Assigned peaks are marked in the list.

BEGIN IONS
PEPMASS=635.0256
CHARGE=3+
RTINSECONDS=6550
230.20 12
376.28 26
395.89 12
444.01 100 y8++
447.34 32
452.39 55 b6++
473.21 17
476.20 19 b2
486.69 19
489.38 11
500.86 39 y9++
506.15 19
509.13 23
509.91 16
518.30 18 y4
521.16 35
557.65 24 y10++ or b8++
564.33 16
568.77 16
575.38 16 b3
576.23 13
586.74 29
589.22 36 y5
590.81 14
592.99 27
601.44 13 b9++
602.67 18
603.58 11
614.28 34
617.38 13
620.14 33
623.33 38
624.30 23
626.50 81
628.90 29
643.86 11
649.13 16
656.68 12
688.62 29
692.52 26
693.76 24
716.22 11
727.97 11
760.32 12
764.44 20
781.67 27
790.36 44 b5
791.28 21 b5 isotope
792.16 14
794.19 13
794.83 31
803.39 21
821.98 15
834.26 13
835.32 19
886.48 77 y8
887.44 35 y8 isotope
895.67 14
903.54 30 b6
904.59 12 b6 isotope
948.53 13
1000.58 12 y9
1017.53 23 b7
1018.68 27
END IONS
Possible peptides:
1) (tmt)-FVVSQLNPSLAQQSR | high
PTMs: a TMT 6/10/11-plex tag on the N-terminus
Theoretical neutral mass: 1902.0526 Da
Precursor error: +1.2 ppm
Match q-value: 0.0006
Organism: Paratrimastix pyriformis
Order not fixed by the main ion series: F1-V2, S4-Q5, P8-S9, Q12-R15

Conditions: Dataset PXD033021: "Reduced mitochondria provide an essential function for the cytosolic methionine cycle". The material is from Paratrimastix pyriformis. Recorded for this sample: material: cells; tmt channels: differential centrifugation subcellular fractions (LOPIT). Peptides were generated by digestion with trypsin. Instrument: Orbitrap Fusion (fragmentation by CID). Fragment masses are of low resolution, good to about 0.5 m/z.